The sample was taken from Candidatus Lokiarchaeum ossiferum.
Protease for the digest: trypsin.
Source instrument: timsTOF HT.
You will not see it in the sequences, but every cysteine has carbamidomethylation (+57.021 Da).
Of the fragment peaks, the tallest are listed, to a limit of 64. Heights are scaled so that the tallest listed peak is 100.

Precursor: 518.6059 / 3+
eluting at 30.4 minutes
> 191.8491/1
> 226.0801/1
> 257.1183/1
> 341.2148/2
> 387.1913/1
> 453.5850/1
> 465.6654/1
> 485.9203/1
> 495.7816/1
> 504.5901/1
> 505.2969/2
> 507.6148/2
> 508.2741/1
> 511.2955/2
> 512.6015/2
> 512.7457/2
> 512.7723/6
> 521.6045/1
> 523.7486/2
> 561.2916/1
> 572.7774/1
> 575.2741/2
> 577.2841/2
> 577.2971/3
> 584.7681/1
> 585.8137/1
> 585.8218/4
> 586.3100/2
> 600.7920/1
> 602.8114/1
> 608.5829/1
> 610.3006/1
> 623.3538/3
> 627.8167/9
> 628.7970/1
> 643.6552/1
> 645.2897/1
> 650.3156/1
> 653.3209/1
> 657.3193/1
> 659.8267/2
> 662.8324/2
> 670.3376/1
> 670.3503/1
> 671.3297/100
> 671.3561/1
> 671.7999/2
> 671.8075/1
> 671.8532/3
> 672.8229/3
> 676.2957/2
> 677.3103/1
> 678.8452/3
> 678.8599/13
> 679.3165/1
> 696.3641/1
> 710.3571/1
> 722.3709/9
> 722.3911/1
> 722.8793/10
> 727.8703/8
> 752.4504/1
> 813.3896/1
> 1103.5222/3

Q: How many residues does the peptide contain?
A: Peptide length = 13 residues.

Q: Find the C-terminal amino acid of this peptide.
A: R, arginine.

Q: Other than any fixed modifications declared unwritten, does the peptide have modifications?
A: Nope.

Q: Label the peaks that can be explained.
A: 670.3376 (y5); 512.7723 (y8^2+ +TRP); 577.2971 (y9^2+ +E); 627.8167 (y10^2+ +T); 671.3297 (y11^2+ +S); 727.8703 (y12^2+ +I); 653.3209 (b11-NH3^2+); 512.6015 (precursor-H2O^3+)

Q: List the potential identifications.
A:
- VISTETRPFYQGR | 99%